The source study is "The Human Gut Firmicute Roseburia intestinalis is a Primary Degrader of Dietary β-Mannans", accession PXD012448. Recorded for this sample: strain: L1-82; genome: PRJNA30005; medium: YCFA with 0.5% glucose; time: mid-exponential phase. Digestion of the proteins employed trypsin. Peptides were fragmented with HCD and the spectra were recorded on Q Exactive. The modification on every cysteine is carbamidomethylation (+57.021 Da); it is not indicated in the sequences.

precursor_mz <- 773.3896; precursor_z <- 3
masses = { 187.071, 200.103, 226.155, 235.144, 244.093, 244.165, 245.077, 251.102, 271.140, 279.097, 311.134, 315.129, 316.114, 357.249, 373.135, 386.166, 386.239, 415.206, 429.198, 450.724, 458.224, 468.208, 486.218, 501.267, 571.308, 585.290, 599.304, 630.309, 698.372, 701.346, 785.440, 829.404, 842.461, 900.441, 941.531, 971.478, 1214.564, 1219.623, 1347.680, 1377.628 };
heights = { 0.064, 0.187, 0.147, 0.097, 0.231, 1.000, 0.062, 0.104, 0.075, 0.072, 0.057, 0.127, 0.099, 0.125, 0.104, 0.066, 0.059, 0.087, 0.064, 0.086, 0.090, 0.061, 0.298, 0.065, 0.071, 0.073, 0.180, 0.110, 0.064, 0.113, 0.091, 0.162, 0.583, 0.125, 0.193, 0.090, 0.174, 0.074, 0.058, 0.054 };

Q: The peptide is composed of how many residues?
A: Residues: 23.

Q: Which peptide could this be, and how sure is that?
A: GTKVDEAQAAGADYVGGEELIPK [0.99]

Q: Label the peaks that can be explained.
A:
* 187.07 = int. AD
* 200.10 = int. AQ
* 226.16 = y2-H2O
* 244.09 = int. GAD
* 244.17 = y2
* 245.08 = int. DE
* 251.10 = int. DY-CO
* 271.14 = int. AQA
* 279.10 = int. DY
* 315.13 = int. AGAD
* 316.11 = int. DEA
* 357.25 = y3
* 373.14 = int. GGEE
* 386.24 = b4
* 415.21 = b8²⁺
* 429.20 = int. GEEL
* 450.72 = b9²⁺
* 501.27 = b5
* 630.31 = b6
* 701.35 = b7
* 785.44 = y7
* 829.40 = b8
* 842.46 = y8
* 900.44 = b9
* 941.53 = y9
* 971.48 = b10
* 1214.56 = b13
* 1219.62 = y11
* 1347.68 = y13
* 1377.63 = b14

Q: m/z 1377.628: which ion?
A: m/z 1377.628 = b14; the first 14 residues (GTKVDEAQAAGADY), charge 1+.

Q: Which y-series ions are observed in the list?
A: y2, y3, y7, y8, y9, y11 and y13.